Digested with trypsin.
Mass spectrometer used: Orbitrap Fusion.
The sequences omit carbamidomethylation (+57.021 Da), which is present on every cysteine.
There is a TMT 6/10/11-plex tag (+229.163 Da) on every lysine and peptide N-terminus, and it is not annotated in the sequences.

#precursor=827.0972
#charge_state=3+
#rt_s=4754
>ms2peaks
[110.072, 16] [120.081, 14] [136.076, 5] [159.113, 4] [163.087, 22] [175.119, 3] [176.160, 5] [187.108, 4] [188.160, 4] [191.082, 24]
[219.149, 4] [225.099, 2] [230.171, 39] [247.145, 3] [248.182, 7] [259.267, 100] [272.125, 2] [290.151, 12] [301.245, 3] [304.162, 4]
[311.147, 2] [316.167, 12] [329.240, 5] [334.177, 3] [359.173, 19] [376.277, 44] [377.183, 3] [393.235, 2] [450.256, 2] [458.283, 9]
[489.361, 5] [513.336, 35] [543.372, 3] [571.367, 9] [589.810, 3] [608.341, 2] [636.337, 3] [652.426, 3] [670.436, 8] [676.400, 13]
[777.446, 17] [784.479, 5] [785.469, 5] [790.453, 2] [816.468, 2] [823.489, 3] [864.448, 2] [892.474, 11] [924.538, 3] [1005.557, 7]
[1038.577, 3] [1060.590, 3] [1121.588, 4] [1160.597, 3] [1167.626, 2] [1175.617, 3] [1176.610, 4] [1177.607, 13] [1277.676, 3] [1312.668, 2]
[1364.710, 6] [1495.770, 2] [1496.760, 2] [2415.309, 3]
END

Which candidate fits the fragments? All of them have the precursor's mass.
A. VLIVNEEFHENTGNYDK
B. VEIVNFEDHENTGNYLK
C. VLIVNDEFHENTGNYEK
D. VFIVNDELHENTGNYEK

VEIVNFEDHENTGNYLK, labeled B.

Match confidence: confident
Peak identities:
110.072	imm. H
120.081	imm. F
136.076	imm. Y
230.171	whole tag
301.245	a1
329.240	b1
376.277	y1
458.283	b2
489.361	y2
543.372	a3
571.367	b3
652.426	y3
670.436	b4
784.479	b5
823.489	y5
924.538	y6
1038.577	y7
1060.590	b7
1167.626	y8
1175.617	b8
1312.668	b9